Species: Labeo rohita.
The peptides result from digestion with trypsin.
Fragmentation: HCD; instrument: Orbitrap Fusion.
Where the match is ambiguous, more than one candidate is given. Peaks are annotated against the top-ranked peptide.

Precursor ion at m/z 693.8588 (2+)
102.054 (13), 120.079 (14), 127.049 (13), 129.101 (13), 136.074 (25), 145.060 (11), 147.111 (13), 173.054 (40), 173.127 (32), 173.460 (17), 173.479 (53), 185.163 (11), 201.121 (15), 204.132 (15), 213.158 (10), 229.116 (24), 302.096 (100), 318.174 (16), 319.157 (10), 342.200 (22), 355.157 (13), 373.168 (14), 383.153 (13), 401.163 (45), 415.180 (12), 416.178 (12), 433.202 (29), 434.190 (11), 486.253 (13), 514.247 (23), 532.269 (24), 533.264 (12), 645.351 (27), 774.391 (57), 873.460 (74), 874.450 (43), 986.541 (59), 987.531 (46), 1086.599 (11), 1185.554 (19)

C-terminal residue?
Lysine, symbol K.

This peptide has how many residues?
13 residues.

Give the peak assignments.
{"y1 +K": 147.111, "y2 +G": 204.132, "y3 +N": 318.174, "y4 +D": 433.202, "y5 +V": 532.269, "y6 +L": 645.351, "y7 +E": 774.391, "y8 +V": 873.460, "y9 +L": 986.541, "b2 +GD": 173.054, "b3 +E": 302.096, "b4 +V": 401.163, "b5 +L": 514.247, "y1-H2O": 129.101, "y4-NH3": 416.178, "b4-H2O": 383.153, "a2": 145.060, "a4": 373.168, "a5": 486.253, "int VL-CO": 185.163, "int EV-CO": 201.121, "int VL": 213.158, "int EV": 229.116, "int EVL": 342.200, "Imm-E": 102.054}

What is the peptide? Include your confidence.
1. GDEVLVELVDNGK	99%

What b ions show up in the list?
b2, b3, b4 and b5.